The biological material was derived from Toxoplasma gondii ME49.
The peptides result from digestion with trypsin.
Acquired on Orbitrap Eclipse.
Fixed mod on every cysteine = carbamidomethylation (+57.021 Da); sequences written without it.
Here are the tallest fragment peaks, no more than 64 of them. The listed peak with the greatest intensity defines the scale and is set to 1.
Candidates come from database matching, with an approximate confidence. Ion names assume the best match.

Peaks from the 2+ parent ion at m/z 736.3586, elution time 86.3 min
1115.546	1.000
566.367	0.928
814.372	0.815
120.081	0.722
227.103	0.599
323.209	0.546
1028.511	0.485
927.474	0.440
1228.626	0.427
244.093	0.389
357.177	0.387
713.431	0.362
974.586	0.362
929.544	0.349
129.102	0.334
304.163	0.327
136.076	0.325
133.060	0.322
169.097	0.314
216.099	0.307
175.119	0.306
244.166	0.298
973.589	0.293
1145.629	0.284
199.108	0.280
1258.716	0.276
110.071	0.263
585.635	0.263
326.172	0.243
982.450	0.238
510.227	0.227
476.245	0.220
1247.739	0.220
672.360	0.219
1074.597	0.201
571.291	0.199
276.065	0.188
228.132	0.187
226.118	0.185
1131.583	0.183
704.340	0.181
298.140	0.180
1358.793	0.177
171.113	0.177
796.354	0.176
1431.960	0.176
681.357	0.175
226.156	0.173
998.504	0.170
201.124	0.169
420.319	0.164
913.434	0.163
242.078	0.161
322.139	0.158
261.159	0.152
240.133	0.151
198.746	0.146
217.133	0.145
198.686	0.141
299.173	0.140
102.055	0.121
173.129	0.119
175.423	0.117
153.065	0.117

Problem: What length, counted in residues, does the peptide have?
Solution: 12 residues in total.

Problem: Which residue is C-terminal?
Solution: Arginine [R].

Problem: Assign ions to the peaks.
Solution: 1115.55 -> y9 | 814.37 -> y6 | 120.08 -> immonium F | 1028.51 -> y8 | 927.47 -> y7 | 1228.63 -> y10 | 244.09 -> b2 | 357.18 -> b3 | 304.16 -> y2 | 216.10 -> a2 | 175.12 -> y1 | 796.35 -> y6-H2O | 102.06 -> immonium E

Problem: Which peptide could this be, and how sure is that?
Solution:
#1 NEISTIFTFDER [99%]

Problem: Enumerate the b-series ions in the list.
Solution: b2 and b3.